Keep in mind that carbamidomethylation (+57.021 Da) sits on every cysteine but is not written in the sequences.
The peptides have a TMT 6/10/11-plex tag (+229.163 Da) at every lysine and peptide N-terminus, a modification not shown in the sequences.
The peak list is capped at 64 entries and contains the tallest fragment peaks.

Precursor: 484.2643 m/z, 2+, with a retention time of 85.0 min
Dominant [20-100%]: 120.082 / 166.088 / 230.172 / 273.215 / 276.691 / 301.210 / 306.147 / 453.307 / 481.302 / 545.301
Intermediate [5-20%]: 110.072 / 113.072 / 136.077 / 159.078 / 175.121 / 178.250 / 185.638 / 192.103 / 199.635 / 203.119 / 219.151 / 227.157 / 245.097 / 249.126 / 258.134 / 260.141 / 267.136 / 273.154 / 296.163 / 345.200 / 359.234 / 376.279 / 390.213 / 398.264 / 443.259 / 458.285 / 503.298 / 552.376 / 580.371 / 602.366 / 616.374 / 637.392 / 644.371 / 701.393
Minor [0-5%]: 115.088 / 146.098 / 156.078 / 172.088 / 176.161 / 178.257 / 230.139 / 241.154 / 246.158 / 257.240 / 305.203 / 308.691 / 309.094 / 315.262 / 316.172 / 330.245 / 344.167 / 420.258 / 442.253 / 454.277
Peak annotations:
120.082,imm F
159.078,GT internal
166.088,y1
230.172,cleaved tag
245.097,PM(+15.99) internal
249.126,y2-H2O
267.136,y2
273.215,a1
301.210,b1
306.147,y3-H2O
344.167,PM(+15.99)V internal
398.264,b2
481.302,b3-CH4SO
545.301,b3
580.371,b4-CH4SO
616.374,a4
637.392,b5-CH4SO
644.371,b4
701.393,b5
Best hit: APM(+15.99)VGTF
Probability: 0.99
Could also be: none
PTMs: oxidation on M3; Chemical formula: C41[13C]4H71N8[15N]O12S; Error: +9.6 ppm; Cleavages seen: 6 of 6; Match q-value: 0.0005; Protein: Acetyl-CoA carboxylase, biotin carboxyl carrier protein (Dhaf_3508, B8FQ65); Peptide ends: one end was not made by the enzyme

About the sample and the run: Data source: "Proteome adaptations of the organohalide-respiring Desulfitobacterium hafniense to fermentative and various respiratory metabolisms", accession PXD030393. The origin of the sample is Desulfitobacterium hafniense DCB-2. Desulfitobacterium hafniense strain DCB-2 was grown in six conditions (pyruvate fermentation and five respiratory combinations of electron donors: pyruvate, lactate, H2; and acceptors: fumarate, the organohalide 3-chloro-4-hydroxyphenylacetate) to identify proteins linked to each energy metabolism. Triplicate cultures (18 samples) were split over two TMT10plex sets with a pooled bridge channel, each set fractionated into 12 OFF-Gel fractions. Digested with trypsin. The peptide ions were fragmented by HCD; the mass spectrometer was Orbitrap Fusion Lumos.